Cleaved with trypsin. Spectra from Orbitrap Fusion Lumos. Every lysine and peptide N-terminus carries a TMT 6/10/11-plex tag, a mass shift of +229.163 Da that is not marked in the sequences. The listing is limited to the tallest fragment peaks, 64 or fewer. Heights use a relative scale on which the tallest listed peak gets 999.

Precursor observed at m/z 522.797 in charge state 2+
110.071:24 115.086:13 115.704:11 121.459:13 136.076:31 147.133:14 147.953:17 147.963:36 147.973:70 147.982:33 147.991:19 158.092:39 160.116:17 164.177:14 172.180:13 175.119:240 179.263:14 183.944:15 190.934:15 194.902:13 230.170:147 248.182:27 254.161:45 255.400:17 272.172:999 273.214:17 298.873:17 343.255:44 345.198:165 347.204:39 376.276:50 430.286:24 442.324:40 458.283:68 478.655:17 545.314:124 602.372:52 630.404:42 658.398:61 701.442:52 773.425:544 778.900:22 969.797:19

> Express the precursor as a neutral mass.
Neutral mass: 1043.579 Da; formula: (m/z − 1.00728) × 2.

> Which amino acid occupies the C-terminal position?
It is arginine (R).

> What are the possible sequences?
DLSLDPR
Conf.: 0.95

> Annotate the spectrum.
175.119 (y1), 272.172 (y2), 345.198 (b1), 458.283 (b2), 545.314 (b3), 658.398 (b4), 773.425 (b5), 158.092 (y1-NH3), 254.161 (y2-H2O), 430.286 (a2), 630.404 (a4), 230.170 (intact tag)

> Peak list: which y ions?
y1 and y2.

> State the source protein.
Low-density lipoprotein receptor-related protein 1B (LRP1B, A0A8P0N876), residues 3134 to 3140 (not unique: other genes encoding it, 5).

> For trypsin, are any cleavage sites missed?
No site was missed.